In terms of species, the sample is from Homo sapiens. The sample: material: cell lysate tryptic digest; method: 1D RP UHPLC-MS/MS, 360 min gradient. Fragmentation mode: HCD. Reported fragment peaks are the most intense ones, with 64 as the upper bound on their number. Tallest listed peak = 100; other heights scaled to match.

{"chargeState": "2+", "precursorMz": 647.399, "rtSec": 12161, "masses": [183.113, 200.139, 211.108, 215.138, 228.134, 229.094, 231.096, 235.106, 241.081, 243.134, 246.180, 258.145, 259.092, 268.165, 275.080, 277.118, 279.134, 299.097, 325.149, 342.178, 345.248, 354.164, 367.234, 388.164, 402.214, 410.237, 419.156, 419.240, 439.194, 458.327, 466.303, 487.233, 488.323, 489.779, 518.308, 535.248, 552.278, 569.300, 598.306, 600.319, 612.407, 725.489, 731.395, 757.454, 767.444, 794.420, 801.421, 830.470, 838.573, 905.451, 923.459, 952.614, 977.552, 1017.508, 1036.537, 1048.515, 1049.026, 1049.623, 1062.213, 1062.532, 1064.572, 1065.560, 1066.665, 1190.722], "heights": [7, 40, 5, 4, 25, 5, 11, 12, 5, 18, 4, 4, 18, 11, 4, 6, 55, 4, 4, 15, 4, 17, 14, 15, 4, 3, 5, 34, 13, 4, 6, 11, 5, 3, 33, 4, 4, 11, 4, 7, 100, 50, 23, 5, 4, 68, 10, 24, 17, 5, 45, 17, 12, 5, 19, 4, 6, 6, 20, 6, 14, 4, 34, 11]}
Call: NLNNLLPGLVVK
Confidence: 99%
Alternative assignments: none
Theoretical neutral mass: 1292.7816 Da
Share of listed intensity explained: 40%
Protein match: Protein RRP5 homolog (PDCD11, Q14690)
Observed mass: 1292.783 Da
Marked peaks: a2 (200.139) | b2-NH3 (211.108) | b2 (228.134) | y2 (246.180) | int LPG (268.165) | b3-NH3 (325.149) | b3 (342.178) | y3 (345.248) | int PGLV (367.234) | b4-NH3 (439.194) | y4 (458.327) | int PGLVV (466.303) | b5-NH3 (552.278) | b5 (569.300) | y6 (612.407) | y7 (725.489) | y8 (838.573) | y9 (952.614) | y10-NH3 (1049.623) | y10 (1066.665)